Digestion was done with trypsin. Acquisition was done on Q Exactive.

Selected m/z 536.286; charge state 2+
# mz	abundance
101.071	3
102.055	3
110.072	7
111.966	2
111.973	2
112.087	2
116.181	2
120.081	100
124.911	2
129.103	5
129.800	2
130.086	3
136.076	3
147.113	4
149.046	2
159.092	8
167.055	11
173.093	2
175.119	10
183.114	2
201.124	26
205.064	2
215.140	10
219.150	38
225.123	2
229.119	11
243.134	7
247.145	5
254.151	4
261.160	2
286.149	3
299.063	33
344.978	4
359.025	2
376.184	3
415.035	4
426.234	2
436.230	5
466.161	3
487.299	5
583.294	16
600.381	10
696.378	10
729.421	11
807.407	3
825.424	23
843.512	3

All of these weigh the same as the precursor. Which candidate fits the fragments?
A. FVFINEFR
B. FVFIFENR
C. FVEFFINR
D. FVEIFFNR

(D)
Matched b and y ions by option: 3 for A, 3 for B, 5 for C and 7 for D.

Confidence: secure, 99%
Annotation: imm(E) (102.055) | imm(R-NH3) (112.087) | imm(F) (120.081) | y1 (175.119) | internal-VE-CO (201.124) | internal-EI-CO (215.140) | a2 (219.150) | internal-EI-H2O (225.123) | internal-VE (229.119) | internal-EI (243.134) | b2 (247.145) | internal-IF (261.160) | b3 (376.184) | y3 (436.230) | y4 (583.294) | y5 (696.378) | y6-H2O (807.407) | y6 (825.424)